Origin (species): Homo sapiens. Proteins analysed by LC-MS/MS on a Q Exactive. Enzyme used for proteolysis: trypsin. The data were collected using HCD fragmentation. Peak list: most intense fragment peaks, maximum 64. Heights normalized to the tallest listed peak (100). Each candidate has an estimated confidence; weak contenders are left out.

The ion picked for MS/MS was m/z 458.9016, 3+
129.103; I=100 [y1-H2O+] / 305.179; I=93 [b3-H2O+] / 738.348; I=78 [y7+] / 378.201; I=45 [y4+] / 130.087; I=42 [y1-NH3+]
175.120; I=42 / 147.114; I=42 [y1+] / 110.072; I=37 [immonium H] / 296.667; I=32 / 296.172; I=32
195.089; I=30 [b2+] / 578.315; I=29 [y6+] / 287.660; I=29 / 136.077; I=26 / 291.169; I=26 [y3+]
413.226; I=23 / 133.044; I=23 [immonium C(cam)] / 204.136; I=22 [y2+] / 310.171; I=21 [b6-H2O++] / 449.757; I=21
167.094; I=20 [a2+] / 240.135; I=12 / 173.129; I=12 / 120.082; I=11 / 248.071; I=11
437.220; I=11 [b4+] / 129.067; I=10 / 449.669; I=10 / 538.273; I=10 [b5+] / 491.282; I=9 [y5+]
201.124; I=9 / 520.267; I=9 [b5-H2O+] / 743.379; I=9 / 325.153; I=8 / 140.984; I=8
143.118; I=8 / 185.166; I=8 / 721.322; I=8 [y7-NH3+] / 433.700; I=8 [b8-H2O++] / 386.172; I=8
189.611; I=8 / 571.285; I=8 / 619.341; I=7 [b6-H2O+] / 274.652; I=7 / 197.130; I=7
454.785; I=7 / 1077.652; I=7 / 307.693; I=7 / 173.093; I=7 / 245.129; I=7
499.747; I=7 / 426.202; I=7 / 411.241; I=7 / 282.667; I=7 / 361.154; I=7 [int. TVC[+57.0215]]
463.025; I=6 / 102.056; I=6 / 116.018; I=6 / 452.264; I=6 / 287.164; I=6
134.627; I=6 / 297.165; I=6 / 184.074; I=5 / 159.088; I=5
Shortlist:
  GHKNTVC[+57.0215]SLSSGK	high, 99%
Modified residues: carbamidomethylation on C7; Calculated monoisotopic mass: 1373.6721 Da; Precursor error: +7.9 ppm; From protein: Phospholipase A-2-activating protein (PLAA, Q9Y263); Order not fixed by the main ion series: G1-H2, K3-N4